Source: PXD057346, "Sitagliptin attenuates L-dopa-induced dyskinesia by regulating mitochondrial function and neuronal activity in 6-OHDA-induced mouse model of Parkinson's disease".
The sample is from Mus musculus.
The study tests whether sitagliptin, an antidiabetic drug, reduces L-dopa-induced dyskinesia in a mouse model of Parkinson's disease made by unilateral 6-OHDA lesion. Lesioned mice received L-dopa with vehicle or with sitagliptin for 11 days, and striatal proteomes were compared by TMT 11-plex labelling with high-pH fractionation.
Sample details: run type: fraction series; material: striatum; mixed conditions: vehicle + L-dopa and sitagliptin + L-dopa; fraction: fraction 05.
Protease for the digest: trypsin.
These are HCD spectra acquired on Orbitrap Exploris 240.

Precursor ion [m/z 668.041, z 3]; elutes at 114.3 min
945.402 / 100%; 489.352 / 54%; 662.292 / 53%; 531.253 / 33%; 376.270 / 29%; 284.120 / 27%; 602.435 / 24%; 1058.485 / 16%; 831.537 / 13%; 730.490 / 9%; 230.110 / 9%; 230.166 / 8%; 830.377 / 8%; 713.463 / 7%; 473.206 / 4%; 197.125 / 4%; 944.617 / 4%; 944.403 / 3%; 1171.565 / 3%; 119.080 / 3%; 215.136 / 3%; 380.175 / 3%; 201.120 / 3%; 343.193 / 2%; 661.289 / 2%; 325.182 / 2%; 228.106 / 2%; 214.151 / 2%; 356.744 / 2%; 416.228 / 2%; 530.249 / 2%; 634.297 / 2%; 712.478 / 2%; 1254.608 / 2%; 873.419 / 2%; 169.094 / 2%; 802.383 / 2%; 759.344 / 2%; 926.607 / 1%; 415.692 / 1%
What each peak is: 376.27 is y1 | 489.35 is y2 | 602.44 is y3 | 730.49 is y4 | 831.54 is y5 | 944.62 is y6 | 416.23 is b2 | 531.25 is b3 | 662.29 is b4 | 759.34 is b5 | 830.38 is b6 | 945.40 is b7 | 1058.49 is b8 | 1171.57 is b9 | 712.48 is y4-18 | 713.46 is y4-17 | 926.61 is y6-18 | 1254.61 is b10-18 | 634.30 is a4 | 802.38 is a6 | 169.09 is PA internal | 197.13 is LT-18 internal | 215.14 is LT internal | 230.11 is TQ internal | 284.12 is PAD internal | 325.18 is LTQ-18 internal | 343.19 is LTQ internal | 230.17 is tag ion
Putative peptide: (tmt)-GEDMPADILTQILK(tmt), probability 0.99
PTMs: a TMT 6/10/11-plex tag on the N-terminus and a TMT 6/10/11-plex tag on K14
Formula: C83[13C]8H154N18[15N]2O27S
Calculated monoisotopic mass: 2001.1222 Da
Backbone bonds with an ion: 12 of 13
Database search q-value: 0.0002
Taxon: Mus musculus
Precursor neutral mass: 2001.101 Da
Residues the ladder does not order: G1-E2